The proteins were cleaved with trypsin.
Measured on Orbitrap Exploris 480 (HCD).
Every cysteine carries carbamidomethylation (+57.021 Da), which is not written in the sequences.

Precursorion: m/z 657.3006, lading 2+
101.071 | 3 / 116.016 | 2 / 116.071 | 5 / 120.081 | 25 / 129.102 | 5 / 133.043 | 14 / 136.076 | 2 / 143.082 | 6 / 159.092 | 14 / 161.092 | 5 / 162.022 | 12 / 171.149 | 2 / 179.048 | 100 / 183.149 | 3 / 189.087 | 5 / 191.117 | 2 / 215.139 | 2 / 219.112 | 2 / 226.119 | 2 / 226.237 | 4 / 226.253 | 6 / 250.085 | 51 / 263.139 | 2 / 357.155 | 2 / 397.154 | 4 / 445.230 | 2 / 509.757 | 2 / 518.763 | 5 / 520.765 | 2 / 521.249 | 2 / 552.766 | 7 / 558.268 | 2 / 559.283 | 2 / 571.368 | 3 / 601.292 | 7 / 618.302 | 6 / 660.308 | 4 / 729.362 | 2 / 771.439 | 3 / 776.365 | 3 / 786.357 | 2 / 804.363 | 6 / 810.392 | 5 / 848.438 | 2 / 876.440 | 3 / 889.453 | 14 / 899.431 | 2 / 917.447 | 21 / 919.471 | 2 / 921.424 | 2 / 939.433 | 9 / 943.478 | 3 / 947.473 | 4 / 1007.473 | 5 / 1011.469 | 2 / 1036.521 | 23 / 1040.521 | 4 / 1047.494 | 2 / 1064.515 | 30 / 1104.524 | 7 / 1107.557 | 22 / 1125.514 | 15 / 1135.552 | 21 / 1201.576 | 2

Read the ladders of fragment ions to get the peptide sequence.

A precursor at m/z 657.3006 with charge 2+ means a neutral mass of 1312.587 Da.

y series, C-terminal end first, starting from the mass of water plus a proton (19.018):
y1 179.048: +160.030 = C(+57.02)
y2 250.085: +71.037 = A
y3 397.154: +147.069 = F
y? 810.392: +413.238 = a stretch of undetermined residues
y? 939.433: +129.041 = E
y? 1125.514: +186.081 = W
From the final y ion to the whole peptide (MH+): 188.08 = a gap that could be G + M, or S + T

The b-ion series, read from the N-terminus, with a start of 1.007 (one proton):
b2 189.087: +188.080 = a gap that could be G + M, or S + T
b? 660.308: +471.221 = a stretch of undetermined residues
b? 804.363: +144.055 = a gap that could be G + S
b? 917.447: +113.084 = L/I
b? 1064.515: +147.068 = F
b? 1135.552: +71.037 = A
Last b ion to whole peptide (MH+, less water): 160.03 = C(+57.02)

Given the precursor mass, the b ion at 660.308 and the y ion at 810.392 break bonds that are 156.10 apart: R

Partial sequence: (188.080 Da)WER(144.055 Da)LFAC. Leu and Ile weigh the same, so both are written L.

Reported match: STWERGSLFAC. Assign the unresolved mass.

Gap 188.080 -> ST (188.080)
Gap 144.055 -> GS (144.053)
Calculated mass 1312.587 Da; observed 1312.587 Da.

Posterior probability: 99%
Identified fragments: 179.048 y1, 250.085 y2, 1064.515 b9, 120.081 imm. F, 1036.521 a9, 1107.557 a10, 917.447 b8, 1135.552 b10, 1125.514 y9, 159.092 imm. W, 889.453 a8, 133.043 imm. C(cam), 939.433 y8, 804.363 b7, 810.392 y7, 161.092 a2, 189.087 b2, 660.308 b5, 397.154 y3, 776.365 a7, 219.112 int(FA), 899.431 b8-H2O, 786.357 b7-H2O, 357.155 b3-H2O, 1047.494 b9-NH3, 921.424 y8-H2O, 191.117 int(FA-CO)